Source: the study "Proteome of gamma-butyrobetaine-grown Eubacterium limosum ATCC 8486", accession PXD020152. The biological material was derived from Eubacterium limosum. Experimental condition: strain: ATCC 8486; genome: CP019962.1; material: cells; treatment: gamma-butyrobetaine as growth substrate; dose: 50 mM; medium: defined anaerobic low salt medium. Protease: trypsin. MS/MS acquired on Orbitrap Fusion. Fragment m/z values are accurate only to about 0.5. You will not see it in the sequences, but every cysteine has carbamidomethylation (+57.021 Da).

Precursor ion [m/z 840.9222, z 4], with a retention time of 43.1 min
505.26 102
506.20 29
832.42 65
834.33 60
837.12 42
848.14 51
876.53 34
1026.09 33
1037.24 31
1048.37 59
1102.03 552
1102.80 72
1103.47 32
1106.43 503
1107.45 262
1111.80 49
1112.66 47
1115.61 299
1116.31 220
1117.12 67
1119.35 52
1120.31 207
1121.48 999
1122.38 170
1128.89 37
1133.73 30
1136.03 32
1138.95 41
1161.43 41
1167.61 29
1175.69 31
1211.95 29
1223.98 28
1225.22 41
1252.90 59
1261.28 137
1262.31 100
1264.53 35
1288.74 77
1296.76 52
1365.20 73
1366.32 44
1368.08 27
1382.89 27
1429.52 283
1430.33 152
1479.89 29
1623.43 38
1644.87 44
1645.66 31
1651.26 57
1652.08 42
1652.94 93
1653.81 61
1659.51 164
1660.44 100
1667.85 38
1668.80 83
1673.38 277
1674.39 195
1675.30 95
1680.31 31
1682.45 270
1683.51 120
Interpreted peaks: 1175.69 is y22++ | 848.14 is b17++ | 876.53 is b18++ | 1026.09 is b21++
Potential peptides:
1. IVVDTVAAELGLDEAVVGDLAYNAELAQEGCR	toss-up